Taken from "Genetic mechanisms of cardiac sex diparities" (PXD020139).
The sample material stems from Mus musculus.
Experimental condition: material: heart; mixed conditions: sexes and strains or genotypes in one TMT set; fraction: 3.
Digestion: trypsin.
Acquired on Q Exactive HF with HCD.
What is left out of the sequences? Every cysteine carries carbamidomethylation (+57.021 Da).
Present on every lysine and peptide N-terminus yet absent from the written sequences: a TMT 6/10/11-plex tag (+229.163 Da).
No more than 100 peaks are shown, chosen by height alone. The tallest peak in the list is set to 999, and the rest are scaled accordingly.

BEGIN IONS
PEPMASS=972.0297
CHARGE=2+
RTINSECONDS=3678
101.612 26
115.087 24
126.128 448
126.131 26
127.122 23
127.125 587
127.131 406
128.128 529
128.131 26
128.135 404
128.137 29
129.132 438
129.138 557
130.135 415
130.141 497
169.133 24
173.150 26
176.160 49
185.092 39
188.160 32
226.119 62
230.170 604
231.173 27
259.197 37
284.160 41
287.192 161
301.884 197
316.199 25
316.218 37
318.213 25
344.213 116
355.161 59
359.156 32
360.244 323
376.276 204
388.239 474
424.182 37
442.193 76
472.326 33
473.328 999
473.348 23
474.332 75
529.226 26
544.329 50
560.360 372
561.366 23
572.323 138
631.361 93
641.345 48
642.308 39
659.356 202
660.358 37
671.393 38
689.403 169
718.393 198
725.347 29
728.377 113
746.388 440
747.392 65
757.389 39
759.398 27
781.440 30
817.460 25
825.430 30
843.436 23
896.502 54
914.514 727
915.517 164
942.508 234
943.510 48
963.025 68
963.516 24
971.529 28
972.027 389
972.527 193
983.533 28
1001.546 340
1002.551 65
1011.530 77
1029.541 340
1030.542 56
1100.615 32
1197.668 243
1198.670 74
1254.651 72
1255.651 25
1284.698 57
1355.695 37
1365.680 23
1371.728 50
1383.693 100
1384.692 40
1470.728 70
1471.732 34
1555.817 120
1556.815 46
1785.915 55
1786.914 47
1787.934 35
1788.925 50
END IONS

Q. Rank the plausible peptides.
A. GTPSSSPVSPQESPK 0.99

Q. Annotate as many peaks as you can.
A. {"126.13": "tag reporter", "126.13": "tag reporter", "127.12": "tag reporter", "127.13": "tag reporter", "127.13": "tag reporter", "128.13": "tag reporter", "128.13": "tag reporter", "128.14": "tag reporter", "128.14": "tag reporter", "129.13": "tag reporter", "129.14": "tag reporter", "130.14": "tag reporter", "130.14": "tag reporter", "185.09": "internal PS", "226.12": "internal PQ", "230.17": "intact tag", "231.17": "intact tag M+1", "259.20": "a1", "284.16": "internal SPV", "287.19": "b1", "355.16": "internal PQE", "359.16": "internal PSSS", "360.24": "a2", "376.28": "y1", "388.24": "b2", "442.19": "internal SPQE", "473.33": "y2", "474.33": "y2 M+1", "544.33": "a4", "560.36": "y3", "561.37": "y3 M+1", "572.32": "b4", "631.36": "a5", "641.35": "b5-H2O", "659.36": "b5", "660.36": "b5 M+1", "671.39": "y4-H2O", "689.40": "y4", "718.39": "a6", "728.38": "b6-H2O", "746.39": "b6", "747.39": "b6 M+1", "817.46": "y5", "825.43": "b7-H2O", "843.44": "b7", "896.50": "y6-H2O", "914.51": "y6", "915.52": "y6 M+1", "942.51": "b8", "943.51": "b8 M+1", "963.03": "parent-H2O^2+", "972.03": "parent^2+", "972.53": "parent^2+ M+1", "983.53": "y7-H2O", "1001.55": "y7", "1002.55": "y7 M+1", "1011.53": "b9-H2O", "1029.54": "b9", "1030.54": "b9 M+1", "1100.62": "y8", "1197.67": "y9", "1198.67": "y9 M+1", "1254.65": "b11", "1255.65": "b11 M+1", "1284.70": "y10", "1355.70": "a12", "1365.68": "b12-H2O", "1371.73": "y11", "1383.69": "b12", "1384.69": "b12 M+1", "1470.73": "b13", "1471.73": "b13 M+1", "1555.82": "y13", "1556.82": "y13 M+1"}

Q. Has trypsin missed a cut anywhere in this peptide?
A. No site was missed.